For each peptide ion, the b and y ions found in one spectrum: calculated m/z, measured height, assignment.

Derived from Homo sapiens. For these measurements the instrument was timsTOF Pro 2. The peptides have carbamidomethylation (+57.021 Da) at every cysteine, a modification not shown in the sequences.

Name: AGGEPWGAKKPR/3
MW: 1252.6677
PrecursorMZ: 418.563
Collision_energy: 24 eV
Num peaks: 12
421.753 41 y7^2
470.280 100 y8^2
491.759 72 b10^2
528.362 34 y4
534.801 57 y9^2
563.312 77 y10^2
591.823 64 y11^2
655.283 68 b7
656.420 52 y6
726.321 47 b8
842.500 41 y7
939.552 37 y8

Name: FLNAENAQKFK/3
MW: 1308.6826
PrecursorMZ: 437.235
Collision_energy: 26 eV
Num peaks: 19
261.160 20 b2
294.181 16 y2
375.203 19 b3
422.276 27 y3
446.240 23 b4
468.251 68 y8^2
525.272 65 y9^2
550.335 13 y4
575.282 14 b5
581.814 100 y10^2
582.296 64 b10^2
621.372 34 y5
689.325 20 b6
735.415 62 y6
760.362 20 b7
864.457 39 y7
935.495 29 y8
1016.516 13 b9
1049.537 16 y9

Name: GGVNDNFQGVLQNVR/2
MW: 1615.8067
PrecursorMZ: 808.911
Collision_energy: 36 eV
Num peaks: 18
388.230 48 y3
443.188 39 b5
516.289 95 y4
557.231 44 b6
629.373 100 y5
704.300 36 b7
728.441 26 y6
785.463 87 y7
832.358 30 b8
889.380 19 b9
913.521 50 y8
988.448 48 b10
1060.590 30 y9
1101.532 41 b11
1174.633 26 y10
1229.591 26 b12
1289.660 24 y11
1442.702 14 b14

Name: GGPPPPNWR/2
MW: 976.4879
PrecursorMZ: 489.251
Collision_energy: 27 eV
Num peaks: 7
309.156 50 b4
406.208 7 b5
475.241 65 y3
572.294 41 y4
669.347 100 y5
766.399 58 y6
863.452 16 y7

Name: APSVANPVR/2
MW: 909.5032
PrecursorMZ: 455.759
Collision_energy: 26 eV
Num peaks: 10
256.129 29 b3
355.198 28 b4
371.240 15 y3
426.235 25 b5
485.283 45 y4
540.278 7 b6
556.320 58 y5
655.389 19 y6
742.421 100 y7
839.473 45 y8

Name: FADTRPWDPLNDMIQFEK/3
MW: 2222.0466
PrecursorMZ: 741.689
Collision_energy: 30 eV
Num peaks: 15
495.227 91 b8^2
543.754 69 b9^2
551.282 44 y4
600.296 42 b10^2
617.810 100 y10^2
657.317 51 b11^2
664.366 45 y5
675.324 93 y11^2
795.407 75 y6
874.421 96 b7
945.464 56 y15^2
989.448 42 b8
1002.978 12 y16^2
1024.477 74 y8
1038.496 51 y17^2

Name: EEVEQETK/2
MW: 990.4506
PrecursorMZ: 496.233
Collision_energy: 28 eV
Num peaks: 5
259.092 61 b2
505.262 57 y4
634.304 100 y5
733.373 65 y6
862.415 47 y7

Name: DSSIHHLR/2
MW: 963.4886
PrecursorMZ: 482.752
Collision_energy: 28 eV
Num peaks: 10
288.203 9 y2
290.098 14 b3
425.262 47 y3
540.241 12 b5
562.321 100 y4
675.405 22 y5
677.300 12 b6
762.437 14 y6
790.384 13 b7
849.469 13 y7

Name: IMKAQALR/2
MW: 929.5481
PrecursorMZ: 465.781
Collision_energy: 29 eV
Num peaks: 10
288.203 3 y2
359.240 11 y3
373.227 11 b3
444.264 11 b4
487.299 29 y4
558.336 98 y5
572.323 6 b5
643.360 4 b6
686.431 100 y6
817.471 44 y7

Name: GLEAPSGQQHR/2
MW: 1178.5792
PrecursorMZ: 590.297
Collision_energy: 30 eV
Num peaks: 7
300.155 45 b3
371.193 48 b4
625.316 53 y5
712.349 9 y6
809.401 100 y7
880.438 11 y8
1009.481 53 y9

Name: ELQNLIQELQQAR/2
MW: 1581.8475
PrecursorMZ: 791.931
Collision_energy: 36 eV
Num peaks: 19
246.156 17 y2
371.193 20 b3
374.215 36 y3
485.235 13 b4
502.273 42 y4
598.320 86 b5
615.357 43 y5
711.404 39 b6
744.400 83 y6
839.462 7 b7
872.458 100 y7
968.505 18 b8
985.543 68 y8
1081.589 9 b9
1098.627 10 y9
1209.647 2 b10
1212.670 14 y10
1337.706 2 b11
1340.728 5 y11